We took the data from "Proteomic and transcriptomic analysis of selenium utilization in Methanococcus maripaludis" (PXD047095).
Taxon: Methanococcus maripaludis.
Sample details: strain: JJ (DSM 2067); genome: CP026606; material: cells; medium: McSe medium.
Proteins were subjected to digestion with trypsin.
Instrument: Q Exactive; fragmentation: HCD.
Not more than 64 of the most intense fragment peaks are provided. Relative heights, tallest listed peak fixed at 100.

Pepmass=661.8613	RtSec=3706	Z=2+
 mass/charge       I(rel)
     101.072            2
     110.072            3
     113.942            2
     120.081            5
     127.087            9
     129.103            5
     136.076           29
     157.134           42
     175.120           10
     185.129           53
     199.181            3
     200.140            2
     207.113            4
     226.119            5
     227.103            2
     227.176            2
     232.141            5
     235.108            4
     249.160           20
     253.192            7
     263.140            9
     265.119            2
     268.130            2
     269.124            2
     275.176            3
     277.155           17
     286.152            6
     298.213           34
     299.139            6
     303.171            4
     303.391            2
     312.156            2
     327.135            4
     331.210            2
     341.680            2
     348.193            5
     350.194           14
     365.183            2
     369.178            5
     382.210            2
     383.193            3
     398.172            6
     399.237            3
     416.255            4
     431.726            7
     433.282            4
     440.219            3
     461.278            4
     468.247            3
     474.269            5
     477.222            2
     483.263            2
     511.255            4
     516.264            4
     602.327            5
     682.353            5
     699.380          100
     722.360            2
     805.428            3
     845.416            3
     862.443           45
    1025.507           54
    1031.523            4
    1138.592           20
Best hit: AIIYYPQE(me)VGR (0.90)
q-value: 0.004 | Taxon: Methanococcus maripaludis | Measured neutral mass: 1321.708 Da
Assigned peaks: 175.120 y1, 232.141 y2, 331.210 y3, 474.269 y4, 602.327 y5, 699.380 y6, 350.194 y6++, 862.443 y7, 431.726 y7++, 1025.507 y8, 1138.592 y9, 185.129 b2, 298.213 b3, 461.278 b4, 682.353 y6-NH3, 341.680 y6-NH3++, 845.416 y7-NH3, 157.134 a2, 433.282 a4, 199.181 int(II-CO), 226.119 int(PQ), 227.176 int(II), 249.160 int(IY-CO), 277.155 int(IY), 299.139 int(YY-CO), 327.135 int(YY), 369.178 int(PQE(me)), 440.219 int(IYY), 468.247 int(PQE(me)V), 101.072 imm. Q, 136.076 imm. Y